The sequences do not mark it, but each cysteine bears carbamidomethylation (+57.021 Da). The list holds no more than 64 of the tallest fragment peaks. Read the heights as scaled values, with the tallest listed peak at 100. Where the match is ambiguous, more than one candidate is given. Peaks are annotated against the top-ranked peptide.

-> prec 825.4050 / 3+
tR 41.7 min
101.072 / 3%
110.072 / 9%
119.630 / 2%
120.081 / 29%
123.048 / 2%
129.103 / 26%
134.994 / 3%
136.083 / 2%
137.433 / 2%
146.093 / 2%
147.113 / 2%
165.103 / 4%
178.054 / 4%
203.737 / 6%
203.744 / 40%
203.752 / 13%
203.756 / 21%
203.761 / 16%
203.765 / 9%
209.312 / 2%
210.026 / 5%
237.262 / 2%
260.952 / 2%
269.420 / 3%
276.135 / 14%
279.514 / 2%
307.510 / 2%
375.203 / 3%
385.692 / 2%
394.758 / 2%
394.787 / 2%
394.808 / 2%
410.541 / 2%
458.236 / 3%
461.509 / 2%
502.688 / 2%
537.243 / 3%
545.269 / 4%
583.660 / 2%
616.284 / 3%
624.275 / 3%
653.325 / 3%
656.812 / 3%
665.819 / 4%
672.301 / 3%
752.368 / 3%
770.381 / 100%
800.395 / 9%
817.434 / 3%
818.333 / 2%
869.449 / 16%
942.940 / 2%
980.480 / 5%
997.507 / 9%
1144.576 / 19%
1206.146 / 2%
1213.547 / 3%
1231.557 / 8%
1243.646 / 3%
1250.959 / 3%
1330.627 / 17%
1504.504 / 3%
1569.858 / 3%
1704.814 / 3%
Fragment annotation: y1 = 147.113; y4 = 458.236; y5 = 545.269; y7 = 770.381; y7 2+ = 385.692; y8 = 869.449; y9 = 997.507; y10 = 1144.576; y11 = 1243.646; b7 = 653.325; b8 = 800.395; b12 = 1231.557; b12 2+ = 616.284; b13 = 1330.627; b13 2+ = 665.819; b16 = 1704.814; y1-H2O = 129.103; y7-H2O = 752.368; y9-NH3 = 980.480; b12-H2O = 1213.547; b13-H2O 2+ = 656.812; int. FQ = 276.135; int. VFQ = 375.203; int. PQSSH = 537.243; int. PQSSHS = 624.275; imm. Q = 101.072; imm. H = 110.072; imm. F = 120.081
Candidate sequences:
1. KPEGGPSFSQDTVFQVPQSSHSK 0.90
PTMs: none | Molecular formula: C108H164N30O37 | Precursor error: +2.3 ppm | Bonds covered: 10 of 22 | Protein: Zinc finger protein 445 (ZNF445, P59923) | Location: 736-758 | Measured neutral mass: 2473.193 Da

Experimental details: The sample was sourced from Homo sapiens. The protease used was trypsin. Fragmentation by HCD.